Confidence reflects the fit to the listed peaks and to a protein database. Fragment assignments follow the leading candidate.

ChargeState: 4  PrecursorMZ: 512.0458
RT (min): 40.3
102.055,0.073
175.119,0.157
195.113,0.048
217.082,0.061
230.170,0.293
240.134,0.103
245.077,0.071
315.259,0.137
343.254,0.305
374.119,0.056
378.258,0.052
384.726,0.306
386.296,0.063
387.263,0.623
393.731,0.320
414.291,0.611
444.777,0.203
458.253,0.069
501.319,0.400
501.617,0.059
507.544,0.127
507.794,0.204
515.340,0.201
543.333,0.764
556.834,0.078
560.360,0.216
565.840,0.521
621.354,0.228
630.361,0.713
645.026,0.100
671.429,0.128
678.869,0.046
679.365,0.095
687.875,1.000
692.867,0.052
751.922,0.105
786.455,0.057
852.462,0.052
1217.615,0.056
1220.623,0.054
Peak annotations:
175.12	y1 +R
387.26	y4++ +QLK(+229.16)
444.78	y5++ +D
501.32	y6++ +I
565.84	y7++ +E
630.36	y8++ +E
687.88	y9++ +D
671.43	b4
786.46	b5 +D
393.73	b5++
458.25	b6++ +E
556.83	y7-H2O++
621.35	y8-H2O++
678.87	y9-H2O++
679.37	y9-NH3++
384.73	b5-H2O++
507.54	parent-H2O++++
507.79	parent-NH3++++
217.08	int(DE-CO)
245.08	int(DE)
374.12	int(DEE)
102.06	immonium E
230.17	tag ion
Rank 1: IAEK(+229.16)DEEIDQLK(+229.16)R
Confidence: 0.99
Modified residues: a TMT 6/10/11-plex tag on K4 and a TMT 6/10/11-plex tag on K12
Elemental formula: C83[13C]8H155N21[15N]2O29
Calculated monoisotopic mass: 2044.1570 Da
Precursor error: -1.4 ppm
Intensity explained: 66%
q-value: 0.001

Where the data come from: Species sampled: Mus musculus. The sample: strain: C57BL/6J; material: quadriceps muscle; extract: TiO2 phosphopeptide enrichment (acetyl-lysine flow-through); sex: female; mixed groups: young, aged, aged + Corylin, pooled reference. The proteins had been digested by trypsin. Run on Orbitrap Fusion Lumos.